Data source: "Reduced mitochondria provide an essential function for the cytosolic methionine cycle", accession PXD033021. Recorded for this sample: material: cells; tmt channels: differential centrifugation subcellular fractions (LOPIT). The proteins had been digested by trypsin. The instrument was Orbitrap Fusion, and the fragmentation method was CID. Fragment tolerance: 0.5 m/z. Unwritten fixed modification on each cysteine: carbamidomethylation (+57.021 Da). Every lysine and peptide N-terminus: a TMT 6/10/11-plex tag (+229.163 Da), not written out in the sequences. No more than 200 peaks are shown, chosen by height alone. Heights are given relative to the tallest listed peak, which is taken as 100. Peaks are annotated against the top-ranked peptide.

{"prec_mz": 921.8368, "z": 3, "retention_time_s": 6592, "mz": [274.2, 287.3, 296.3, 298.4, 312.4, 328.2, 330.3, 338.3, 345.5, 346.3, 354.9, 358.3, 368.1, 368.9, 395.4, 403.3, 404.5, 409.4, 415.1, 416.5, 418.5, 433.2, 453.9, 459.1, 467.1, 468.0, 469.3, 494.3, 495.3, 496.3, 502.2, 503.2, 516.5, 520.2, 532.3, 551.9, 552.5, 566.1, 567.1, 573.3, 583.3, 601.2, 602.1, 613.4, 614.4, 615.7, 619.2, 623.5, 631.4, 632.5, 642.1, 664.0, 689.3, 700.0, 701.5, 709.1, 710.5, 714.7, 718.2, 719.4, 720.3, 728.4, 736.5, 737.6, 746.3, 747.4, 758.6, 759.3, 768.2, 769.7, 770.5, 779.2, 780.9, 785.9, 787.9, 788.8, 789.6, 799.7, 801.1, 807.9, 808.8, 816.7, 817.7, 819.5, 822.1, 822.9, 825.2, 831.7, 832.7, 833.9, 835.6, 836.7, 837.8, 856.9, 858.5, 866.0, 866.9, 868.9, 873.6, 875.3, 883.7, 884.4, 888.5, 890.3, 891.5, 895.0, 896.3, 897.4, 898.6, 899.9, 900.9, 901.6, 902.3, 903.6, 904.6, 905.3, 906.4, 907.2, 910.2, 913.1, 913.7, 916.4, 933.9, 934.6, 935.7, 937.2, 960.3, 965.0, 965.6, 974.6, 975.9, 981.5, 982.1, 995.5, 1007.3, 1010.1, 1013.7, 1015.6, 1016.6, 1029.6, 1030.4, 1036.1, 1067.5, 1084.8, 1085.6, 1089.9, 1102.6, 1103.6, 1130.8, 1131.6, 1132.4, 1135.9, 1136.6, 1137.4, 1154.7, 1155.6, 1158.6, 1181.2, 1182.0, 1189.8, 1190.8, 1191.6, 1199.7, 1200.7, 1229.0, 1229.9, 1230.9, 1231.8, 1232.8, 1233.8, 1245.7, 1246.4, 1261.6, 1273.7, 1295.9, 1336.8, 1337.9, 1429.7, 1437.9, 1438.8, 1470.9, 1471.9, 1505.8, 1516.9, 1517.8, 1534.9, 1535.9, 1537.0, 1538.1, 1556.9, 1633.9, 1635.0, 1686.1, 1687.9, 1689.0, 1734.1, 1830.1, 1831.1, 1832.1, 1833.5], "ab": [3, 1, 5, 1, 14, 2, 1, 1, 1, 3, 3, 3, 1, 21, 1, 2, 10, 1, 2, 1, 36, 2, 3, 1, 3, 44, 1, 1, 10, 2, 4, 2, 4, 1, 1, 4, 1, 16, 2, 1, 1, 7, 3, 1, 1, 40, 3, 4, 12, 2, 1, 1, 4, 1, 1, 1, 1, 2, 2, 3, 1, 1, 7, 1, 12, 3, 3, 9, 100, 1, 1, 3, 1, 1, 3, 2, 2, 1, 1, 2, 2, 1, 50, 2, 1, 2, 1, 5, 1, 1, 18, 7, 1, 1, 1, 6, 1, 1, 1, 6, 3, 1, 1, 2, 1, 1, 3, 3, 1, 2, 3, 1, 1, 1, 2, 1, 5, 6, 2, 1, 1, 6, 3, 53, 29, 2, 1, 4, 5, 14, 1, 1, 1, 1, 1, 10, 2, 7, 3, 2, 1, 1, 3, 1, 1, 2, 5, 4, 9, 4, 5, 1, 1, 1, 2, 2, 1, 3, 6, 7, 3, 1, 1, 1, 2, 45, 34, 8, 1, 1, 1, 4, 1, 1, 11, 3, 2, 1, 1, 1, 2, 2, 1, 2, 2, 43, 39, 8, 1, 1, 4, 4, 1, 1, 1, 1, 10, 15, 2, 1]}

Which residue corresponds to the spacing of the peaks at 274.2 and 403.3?
Between the peaks lies a gap of 129.1, matching glutamate (E), for which the residue mass is 129.0.

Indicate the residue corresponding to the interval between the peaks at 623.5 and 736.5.
The separation is 113.0, consistent with leucine or isoleucine (L/I) at residue mass 113.1.

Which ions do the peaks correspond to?
y2 = 274.2, b4^2 = 312.4, b2 = 358.3, b5^2 = 368.9, y3 = 403.3, b6^2 = 418.5, b7^2 = 468.0, b3 = 495.3, b3 iso1 = 496.3, y4 = 502.2, b8^2 = 516.5, y10^2 = 551.9, b9^2 = 566.1, b10^2 = 615.7, b4 = 623.5, y5 = 631.4, y5 iso1 = 632.5, b5 = 736.5, b5 iso1 = 737.6, y6 = 746.3, y6 iso1 = 747.4, y14-18^2 or y14-17^2 = 759.3, y14^2 = 768.2, y15^2 or y7 = 817.7, b14^2 = 831.7, b6 = 835.6, b6 iso1 = 836.7, b15^2 = 875.3, b7 = 934.6, b7 iso1 = 935.7, b18^2 = 1010.1, b8-18 = 1013.7, y9 = 1015.6, y9 iso1 = 1016.6, y10 = 1102.6, y10 iso1 = 1103.6, b9 = 1130.8, b21^2 = 1181.2, y11 = 1189.8, y11 iso1 = 1190.8, b10 = 1229.9, b10 iso1 = 1230.9, y12 = 1336.8, y12 iso1 = 1337.9, y14 = 1534.9, y14 iso1 = 1535.9, y15 = 1633.9, y15 iso1 = 1635.0, y17 = 1830.1, b16-17 = 1831.1, b16-17 iso1 = 1832.1

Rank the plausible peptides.
GAHQLVVPVVPTM[+15.9949]SSVVADEVEVR (prob. 99%)

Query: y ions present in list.
y2, y3, y4, y5, y6, y9, y10, y11, y12, y14, y15 and y17.

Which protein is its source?
Dolichyl-diphosphooligosaccharide--protein glycosyltransferase subunit 1 (PAPYR_1777, A0ABQ8UTC9), residues 384 to 407.

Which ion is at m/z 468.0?
The signal at m/z 468.0 corresponds to b7^2, namely the first 7 residues (GAHQLVV), charge 2+.

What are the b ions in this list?
b2, b3, b4, b5, b6, b7, b8, b9, b10, b14, b15, b18 and b21.